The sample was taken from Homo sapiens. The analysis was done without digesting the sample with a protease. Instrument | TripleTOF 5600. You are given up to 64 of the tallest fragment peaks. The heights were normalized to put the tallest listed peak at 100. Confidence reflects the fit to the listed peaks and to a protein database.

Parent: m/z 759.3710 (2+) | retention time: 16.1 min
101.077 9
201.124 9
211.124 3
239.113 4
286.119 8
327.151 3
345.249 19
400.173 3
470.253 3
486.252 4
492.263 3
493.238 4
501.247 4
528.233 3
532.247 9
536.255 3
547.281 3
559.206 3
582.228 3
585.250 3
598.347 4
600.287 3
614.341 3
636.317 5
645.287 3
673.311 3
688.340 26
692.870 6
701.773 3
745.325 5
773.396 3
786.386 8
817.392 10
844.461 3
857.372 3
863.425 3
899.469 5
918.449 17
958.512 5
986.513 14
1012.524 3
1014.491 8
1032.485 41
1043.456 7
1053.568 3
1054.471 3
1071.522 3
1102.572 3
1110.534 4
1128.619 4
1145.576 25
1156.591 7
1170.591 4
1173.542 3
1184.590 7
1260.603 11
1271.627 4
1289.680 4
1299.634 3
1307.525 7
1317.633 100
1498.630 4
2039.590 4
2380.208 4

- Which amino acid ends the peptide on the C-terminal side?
  D, aspartate.

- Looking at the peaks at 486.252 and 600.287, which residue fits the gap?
  A difference of 114.035 is observed; it matches asparagine (N), residue mass 114.043.

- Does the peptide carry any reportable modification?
  No, none.

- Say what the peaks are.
  y5: 532.25
y6: 688.34
y7: 817.39
y8: 918.45
y9: 1032.49
y10: 1145.58
y11: 1260.60
y12: 1317.63
b2: 201.12
b5: 486.25
b6: 600.29
b9: 986.51
b12: 1271.63
b12++: 636.32
b13++: 692.87
y9-H2O: 1014.49
y12-H2O: 1299.63
a9: 958.51
internal-NTER: 501.25

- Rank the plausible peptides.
  TVGDINTERPGMLD
How sure: 99%

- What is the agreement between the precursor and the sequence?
  Error in ppm: +5.5 (calculated m/z 759.3669).

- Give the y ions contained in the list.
  y5, y6, y7, y8, y9, y10, y11 and y12.

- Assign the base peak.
  The signal at m/z 1317.633 is annotated y12: the last 12 residues (GDINTERPGMLD), charge 1+.